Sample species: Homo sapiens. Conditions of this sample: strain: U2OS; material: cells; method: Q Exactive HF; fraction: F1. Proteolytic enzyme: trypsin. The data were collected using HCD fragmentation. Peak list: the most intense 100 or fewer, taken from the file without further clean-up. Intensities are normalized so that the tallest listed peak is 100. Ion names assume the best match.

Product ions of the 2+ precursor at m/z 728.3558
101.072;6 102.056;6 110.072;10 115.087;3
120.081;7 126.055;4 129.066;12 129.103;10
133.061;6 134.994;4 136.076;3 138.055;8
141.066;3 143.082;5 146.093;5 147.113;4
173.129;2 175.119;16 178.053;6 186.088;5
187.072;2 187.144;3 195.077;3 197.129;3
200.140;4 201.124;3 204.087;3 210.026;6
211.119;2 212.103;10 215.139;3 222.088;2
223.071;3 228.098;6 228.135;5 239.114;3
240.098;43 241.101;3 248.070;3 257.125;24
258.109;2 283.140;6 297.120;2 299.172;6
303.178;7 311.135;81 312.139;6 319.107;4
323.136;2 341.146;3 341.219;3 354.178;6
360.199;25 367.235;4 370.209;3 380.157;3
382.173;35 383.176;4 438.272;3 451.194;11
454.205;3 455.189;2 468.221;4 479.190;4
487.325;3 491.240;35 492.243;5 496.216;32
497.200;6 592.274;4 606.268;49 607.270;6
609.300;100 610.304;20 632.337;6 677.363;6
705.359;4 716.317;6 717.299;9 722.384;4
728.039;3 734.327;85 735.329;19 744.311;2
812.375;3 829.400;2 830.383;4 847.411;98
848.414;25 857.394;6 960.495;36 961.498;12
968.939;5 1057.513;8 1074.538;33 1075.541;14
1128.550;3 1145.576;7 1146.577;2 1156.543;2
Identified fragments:
101.07 → imm Q
115.09 → internal AA-CO
143.08 → internal AA
175.12 → y1
186.09 → internal AN
200.14 → internal NL-CO
212.10 → a2
222.09 → b2-H2O
223.07 → b2-NH3
228.14 → internal NL
240.10 → b2
241.10 → b2 iso1
257.13 → internal AAN
283.14 → a3
299.17 → internal ANL
303.18 → y2
311.14 → b3
312.14 → b3 iso1
341.22 → internal NLL
354.18 → a4
360.20 → y3
370.21 → internal AANL
382.17 → b4
383.18 → b4 iso1
468.22 → a5
479.19 → b5-NH3
491.24 → y4
492.24 → y4 iso1
496.22 → b5
592.27 → b6-NH3
606.27 → y5
607.27 → y5 iso1
609.30 → b6
610.30 → b6 iso1
705.36 → b7-NH3
716.32 → y6-H2O
717.30 → y6-NH3
722.38 → b7
734.33 → y6
735.33 → y6 iso1
829.40 → y7-H2O
830.38 → y7-NH3
847.41 → y7
848.41 → y7 iso1
960.50 → y8
961.50 → y8 iso1
1057.51 → y9-NH3
1074.54 → y9
1075.54 → y9 iso1
1128.55 → y10-NH3
1145.58 → y10
1146.58 → y10 iso1
Suggested sequence: [-17.0265]-QQAANLLQDMGQR [firm, 99%]
Elemental formula: C59H98N20O21S
Theoretical neutral mass: 1454.6936 Da
Matched intensity: 82%
Bonds covered: 11 of 12
Protein match: Cyclin-T1 (CCNT1, O60563)